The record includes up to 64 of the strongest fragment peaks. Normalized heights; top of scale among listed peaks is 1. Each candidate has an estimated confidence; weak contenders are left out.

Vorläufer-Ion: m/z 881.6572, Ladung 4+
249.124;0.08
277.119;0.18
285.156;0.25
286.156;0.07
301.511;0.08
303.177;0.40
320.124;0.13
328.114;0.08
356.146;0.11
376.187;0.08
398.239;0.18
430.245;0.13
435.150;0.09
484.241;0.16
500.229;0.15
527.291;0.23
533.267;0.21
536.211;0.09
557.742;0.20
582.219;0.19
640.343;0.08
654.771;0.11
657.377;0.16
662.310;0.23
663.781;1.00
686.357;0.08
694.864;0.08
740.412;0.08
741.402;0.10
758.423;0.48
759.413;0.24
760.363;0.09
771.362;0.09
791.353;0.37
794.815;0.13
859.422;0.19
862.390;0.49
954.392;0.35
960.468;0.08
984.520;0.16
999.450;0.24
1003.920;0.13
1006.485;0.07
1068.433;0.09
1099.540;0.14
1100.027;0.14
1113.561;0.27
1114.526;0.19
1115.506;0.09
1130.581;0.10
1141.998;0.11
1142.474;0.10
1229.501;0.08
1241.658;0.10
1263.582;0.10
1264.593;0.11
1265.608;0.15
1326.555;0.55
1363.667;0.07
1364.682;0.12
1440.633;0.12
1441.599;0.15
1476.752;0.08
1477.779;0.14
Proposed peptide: KMGINLTPEEKFEVFGDFDPDDHAEETEQR (99%)
Modified residues: none | Calculated monoisotopic mass: 3522.5885 Da | Precursor mass error: +3.2 ppm | Matched intensity: 70% | Cleavages seen: 18 of 29 | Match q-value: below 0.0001 | Observed mass: 3522.600 Da | Residues whose order the peaks leave open: K1-I4, N5-L6, P8-E9, F15-D19, T27-E28, Q29-R30
Ion assignments: 663.781: y11^2+, 1326.555: y11, 862.390: y7, 758.423: b7, 303.177: y2, 791.353: y6, 954.392: y16^2+, 1113.561: b10, 285.156: int GIN, 999.450: y8, 662.310: y5, 533.267: y4, 557.742: y9^2+, 277.119: int FE, 398.239: int GINL, 657.377: b6, 484.241: int PEEK, 984.520: b9, 500.229: y8^2+, 1003.920: y17^2+, 430.245: b4, 320.124: int FGD, 356.146: int PEE, 654.771: y11-H2O^2+, 741.402: b7-NH3, 1241.658: b11, 536.211: int PDDHA, 1068.433: y18^2+, 435.150: int GDFD, 328.114: int DPD, 740.412: b7-H2O, 249.124: int FE-CO, 376.187: int FEV, 694.864: b12^2+, 686.357: b12-NH3^2+, 640.343: b6-NH3, 1229.501: y10

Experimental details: The sample analysed here came from Streptomyces peucetius subsp. caesius. The enzyme used for digestion was trypsin. These are HCD spectra acquired on Q Exactive HF.